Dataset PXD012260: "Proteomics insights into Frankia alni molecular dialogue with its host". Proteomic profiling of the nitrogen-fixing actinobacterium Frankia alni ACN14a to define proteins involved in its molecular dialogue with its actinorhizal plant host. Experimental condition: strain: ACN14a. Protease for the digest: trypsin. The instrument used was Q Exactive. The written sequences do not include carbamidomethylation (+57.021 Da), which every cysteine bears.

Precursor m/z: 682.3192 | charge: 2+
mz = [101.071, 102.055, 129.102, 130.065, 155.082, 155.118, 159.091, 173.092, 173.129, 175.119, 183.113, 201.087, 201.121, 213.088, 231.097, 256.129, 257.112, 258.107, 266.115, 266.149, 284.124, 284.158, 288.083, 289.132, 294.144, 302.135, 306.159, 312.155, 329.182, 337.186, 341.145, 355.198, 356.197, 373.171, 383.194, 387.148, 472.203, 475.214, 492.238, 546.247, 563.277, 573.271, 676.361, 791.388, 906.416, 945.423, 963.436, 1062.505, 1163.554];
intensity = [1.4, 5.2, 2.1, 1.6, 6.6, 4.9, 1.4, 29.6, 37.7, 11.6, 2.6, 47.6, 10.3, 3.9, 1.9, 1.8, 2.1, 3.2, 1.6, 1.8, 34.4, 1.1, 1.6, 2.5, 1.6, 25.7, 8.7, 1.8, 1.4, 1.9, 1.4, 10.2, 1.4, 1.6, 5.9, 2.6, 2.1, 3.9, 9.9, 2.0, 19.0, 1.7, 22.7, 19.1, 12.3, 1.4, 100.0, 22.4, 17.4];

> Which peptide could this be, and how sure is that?
AETVGDDIAWMR (very high)

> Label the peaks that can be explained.
immonium E (102.06), immonium W (159.09), a2 (173.09), y1 (175.12), b2 (201.09), int ET-18 (213.09), int ET (231.10), b3-18 (284.12), int GDD (288.08), y2-17 (289.13), b3 (302.14), y2 (306.16), int TVGD (373.17), b4-18 (383.19), y3-17 (475.21), y3 (492.24), y4-17 (546.25), y4 (563.28), y10-18^2 (573.27), y5 (676.36), y6 (791.39), y7 (906.42), y8-18 (945.42), y8 (963.44), y9 (1062.51), y10 (1163.55)

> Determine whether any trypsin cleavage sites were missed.
None.

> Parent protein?
Phosphoenolpyruvate carboxykinase [GTP] (pckG, Q0RCJ7), residues 291 to 302.

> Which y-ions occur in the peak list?
y1, y2, y3, y4, y5, y6, y7, y8, y9 and y10.

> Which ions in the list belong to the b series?
b2 and b3.